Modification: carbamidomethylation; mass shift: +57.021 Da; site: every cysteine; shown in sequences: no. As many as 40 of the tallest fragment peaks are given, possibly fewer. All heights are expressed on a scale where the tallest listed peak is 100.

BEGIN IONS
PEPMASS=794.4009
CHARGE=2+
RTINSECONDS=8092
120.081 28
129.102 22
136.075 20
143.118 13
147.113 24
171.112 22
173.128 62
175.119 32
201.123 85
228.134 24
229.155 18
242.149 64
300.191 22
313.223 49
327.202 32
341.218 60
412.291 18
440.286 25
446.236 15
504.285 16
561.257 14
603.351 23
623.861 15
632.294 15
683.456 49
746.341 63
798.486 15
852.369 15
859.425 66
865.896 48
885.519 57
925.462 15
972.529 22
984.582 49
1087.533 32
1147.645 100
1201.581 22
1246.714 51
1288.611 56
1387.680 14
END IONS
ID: SIVSNS[Formyl]IINADAEAR (90%)
Calculated monoisotopic mass: 1586.7900 Da
Precursor error: -1.7 ppm
Intensity explained: 40%
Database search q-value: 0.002
Neutral mass: 1586.787 Da
Ion assignments: {"a2": 173.128, "y1": 175.119, "b2": 201.123, "b3": 300.191, "IIN internal": 341.218, "y4": 446.236, "y5": 561.257, "y6": 632.294, "y7": 746.341, "y8": 859.425, "y10": 1087.533, "y11": 1201.581, "y12": 1288.611, "y13": 1387.680}

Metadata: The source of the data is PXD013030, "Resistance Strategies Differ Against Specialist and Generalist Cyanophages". Conditions of this sample: organism: Synechococcus; treatment: cyanophage infection. For digestion, trypsin was used. Measured on Q Exactive (HCD).